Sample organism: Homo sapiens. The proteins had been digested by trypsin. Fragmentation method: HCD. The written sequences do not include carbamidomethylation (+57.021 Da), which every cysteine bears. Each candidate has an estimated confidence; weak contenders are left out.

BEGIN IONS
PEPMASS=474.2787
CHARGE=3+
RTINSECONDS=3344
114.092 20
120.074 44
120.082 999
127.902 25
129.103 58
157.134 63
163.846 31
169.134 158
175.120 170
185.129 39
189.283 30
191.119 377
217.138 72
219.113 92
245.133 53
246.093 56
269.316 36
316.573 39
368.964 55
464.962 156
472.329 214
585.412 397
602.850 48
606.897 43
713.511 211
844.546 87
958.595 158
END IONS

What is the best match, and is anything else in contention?
FALMNMKLALIR (0.99)

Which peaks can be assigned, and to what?
imm F 120.08; int(AL-CO) 157.13; y1 175.12; int(AL) 185.13; a2 191.12; int(LM-CO) 217.14; b2 219.11; int(LM) 245.13; int(MN) 246.09; y4 472.33; y5 585.41; y6 713.51; y7 844.55; y8 958.60

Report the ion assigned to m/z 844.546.
m/z 844.546 is due to y7, that is, the last 7 residues (MKLALIR), charge 1+.

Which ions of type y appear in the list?
y1, y4, y5, y6, y7 and y8.

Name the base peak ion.
The peak at m/z 120.082 is the ion imm F, which here means the immonium ion of phenylalanine.